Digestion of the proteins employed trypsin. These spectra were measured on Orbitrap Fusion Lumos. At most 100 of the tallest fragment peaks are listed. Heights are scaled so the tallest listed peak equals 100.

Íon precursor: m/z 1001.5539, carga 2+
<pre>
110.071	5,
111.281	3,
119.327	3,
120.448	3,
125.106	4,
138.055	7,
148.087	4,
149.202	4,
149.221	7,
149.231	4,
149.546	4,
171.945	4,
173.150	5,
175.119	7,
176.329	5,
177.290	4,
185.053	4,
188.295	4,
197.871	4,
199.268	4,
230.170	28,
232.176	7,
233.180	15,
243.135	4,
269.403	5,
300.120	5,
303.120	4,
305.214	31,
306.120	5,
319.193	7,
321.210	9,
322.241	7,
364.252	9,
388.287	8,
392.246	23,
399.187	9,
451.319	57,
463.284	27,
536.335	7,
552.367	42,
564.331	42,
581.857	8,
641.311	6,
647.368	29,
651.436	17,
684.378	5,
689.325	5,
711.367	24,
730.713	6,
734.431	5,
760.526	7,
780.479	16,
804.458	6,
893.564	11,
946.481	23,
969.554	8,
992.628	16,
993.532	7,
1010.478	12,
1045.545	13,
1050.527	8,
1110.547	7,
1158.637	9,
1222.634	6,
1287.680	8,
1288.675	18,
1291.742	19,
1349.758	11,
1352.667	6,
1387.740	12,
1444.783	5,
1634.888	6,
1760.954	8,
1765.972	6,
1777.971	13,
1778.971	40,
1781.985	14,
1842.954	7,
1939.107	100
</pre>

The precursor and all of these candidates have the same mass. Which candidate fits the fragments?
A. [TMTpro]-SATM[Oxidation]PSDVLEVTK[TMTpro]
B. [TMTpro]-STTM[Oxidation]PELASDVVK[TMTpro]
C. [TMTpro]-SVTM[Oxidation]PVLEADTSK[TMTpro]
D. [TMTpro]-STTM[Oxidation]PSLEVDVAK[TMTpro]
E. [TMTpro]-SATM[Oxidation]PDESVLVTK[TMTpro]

Option: A; peptide: [TMTpro]-SATM[Oxidation]PSDVLEVTK[TMTpro]. The b and y ion matches total 13 for A, 2 for B, 2 for C, 2 for D and 8 for E.

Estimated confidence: very high
Annotation: 300.120: internal PSD | 305.214: cleaved tag | 364.252: a1 | 392.246: b1 | 399.187: internal PSDV | 451.319: y1 | 463.284: b2 | 536.335: a3 | 552.367: y2 | 564.331: b3 | 641.311: internal PSDVLE | 647.368: b4-CH4SO | 651.436: y3 | 711.367: b4 | 780.479: y4 | 893.564: y5 | 946.481: b7-CH4SO | 969.554: p-CH4SO(2+) | 992.628: y6 | 1010.478: b7 | 1045.545: b8-CH4SO | 1158.637: b9-CH4SO | 1222.634: b9 | 1287.680: b10-CH4SO | 1291.742: y9